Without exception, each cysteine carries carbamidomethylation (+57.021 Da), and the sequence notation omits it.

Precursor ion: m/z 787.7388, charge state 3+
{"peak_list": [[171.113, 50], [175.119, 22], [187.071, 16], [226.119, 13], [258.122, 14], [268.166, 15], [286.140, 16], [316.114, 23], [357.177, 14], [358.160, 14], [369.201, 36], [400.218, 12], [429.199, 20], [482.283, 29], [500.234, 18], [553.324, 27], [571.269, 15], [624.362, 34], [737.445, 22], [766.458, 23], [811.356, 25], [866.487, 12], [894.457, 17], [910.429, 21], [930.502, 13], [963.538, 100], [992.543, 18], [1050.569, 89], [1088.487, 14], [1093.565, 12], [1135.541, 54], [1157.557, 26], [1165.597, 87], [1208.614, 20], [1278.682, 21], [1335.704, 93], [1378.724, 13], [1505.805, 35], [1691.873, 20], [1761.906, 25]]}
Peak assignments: 171.113 = b2+, 175.119 = y1+, 187.071 = AD internal, 286.140 = VAD internal, 316.114 = ADE internal, 357.177 = b4+, 358.160 = DEL internal, 369.201 = y3+, 429.199 = ADEL internal, 482.283 = y4+, 553.324 = y5+, 624.362 = y6+, 737.445 = y7+, 866.487 = y8+, 963.538 = y9+, 1050.569 = y10+, 1165.597 = y11+, 1278.682 = y12+, 1335.704 = y13+, 1505.805 = y15+, 1691.873 = y17+
Suggested sequence: AVADELAADGLGLDSPELAAIGHR [99%]
Mods: none
Elemental formula: C101H165N29O36
Monoisotopic mass: 2360.1972 Da
Error: -1.1 ppm
Share of listed intensity explained: 68%
Cleavages seen: 16 of 23
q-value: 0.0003
Protein: Acetate kinase (ackA, A0ABY3Z043)
Protein positions: 73-96
Taxon: Streptomyces rimosus
Neutral mass: 2360.195 Da
Residues whose order the peaks leave open: A1-V2, A3-D4, E5-A7, A8-D9, G10-L11, G22-H23

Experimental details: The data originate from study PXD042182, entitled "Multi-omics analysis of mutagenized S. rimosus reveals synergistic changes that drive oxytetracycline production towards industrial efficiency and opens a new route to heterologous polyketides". The biological material was derived from Streptomyces rimosus subsp. rimosus. Sample details: material: cells. Proteins were cut into peptides with trypsin. Source instrument: Q Exactive HF. These are deconvoluted peaks, so an ion of higher charge, the precursor included, can appear at its 1+ m/z.